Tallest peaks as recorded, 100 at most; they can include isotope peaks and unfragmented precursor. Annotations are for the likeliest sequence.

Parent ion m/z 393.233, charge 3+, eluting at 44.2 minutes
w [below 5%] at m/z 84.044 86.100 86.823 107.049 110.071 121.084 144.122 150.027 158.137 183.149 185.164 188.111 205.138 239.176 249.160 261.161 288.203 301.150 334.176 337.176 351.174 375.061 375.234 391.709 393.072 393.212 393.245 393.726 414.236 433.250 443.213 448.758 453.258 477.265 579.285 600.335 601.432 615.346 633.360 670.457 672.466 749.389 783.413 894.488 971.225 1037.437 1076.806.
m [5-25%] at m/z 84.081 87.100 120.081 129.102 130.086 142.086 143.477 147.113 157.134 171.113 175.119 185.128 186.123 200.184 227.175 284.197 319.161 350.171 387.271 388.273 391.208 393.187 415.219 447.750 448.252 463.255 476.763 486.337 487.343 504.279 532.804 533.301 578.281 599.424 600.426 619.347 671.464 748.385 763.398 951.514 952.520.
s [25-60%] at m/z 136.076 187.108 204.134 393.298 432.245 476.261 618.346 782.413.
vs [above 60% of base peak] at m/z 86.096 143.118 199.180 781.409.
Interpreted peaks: 147.113 y1; 204.134 y2; 319.161 y3; 432.245 y4; 618.346 y5; 781.409 y6; 391.208 y6 2+; 894.488 y7; 447.750 y7 2+; 951.514 y8; 476.261 y8 2+; 532.804 y9 2+; 227.175 b2; 284.197 b3; 129.102 y1-H2O; 130.086 y1-NH3; 186.123 y2-H2O; 187.108 y2-NH3; 301.150 y3-H2O; 414.236 y4-H2O; 415.219 y4-NH3; 600.335 y5-H2O; 763.398 y6-H2O; 199.180 a2; 143.118 internal LG-CO; 171.113 internal LG; 334.176 internal GIY; 350.171 internal YK[+58.0055]; 463.255 internal IYK[+58.0055]; 578.281 internal YK[+58.0055]ID; 84.081 K-NH3 immonium; 86.096 L/I immonium; 136.076 Y immonium; 87.100 L/I immonium 13C; 144.122 internal LG-CO 13C; 188.111 y2-NH3 13C; 200.184 a2 13C; 205.138 y2 13C; 351.174 internal YK[+58.0055] 13C; 391.709 y6 2+ 13C; 433.250 y4 13C; 448.252 y7 2+ 13C; 448.758 y7 2+ 13C2; 476.763 y8 2+ 13C; 477.265 y8 2+ 13C2; 533.301 y9 2+ 13C; 579.285 internal YK[+58.0055]ID 13C; 619.347 y5 13C; 782.413 y6 13C; 783.413 y6 13C2; 952.520 y8 13C
Proposed peptides:
  LLGIYK[+58.0055]IDGK (more likely than not)
Neutral mass: 1176.677 Da

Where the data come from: The sample was sourced from Caenorhabditis elegans. The sample: treatment: BS3 cross-linking; dose: 0.5 mM BS3; extract: in-gel trypsin digest of cross-linked bands. Enzyme used for proteolysis: trypsin. These spectra were measured on Orbitrap Ascend.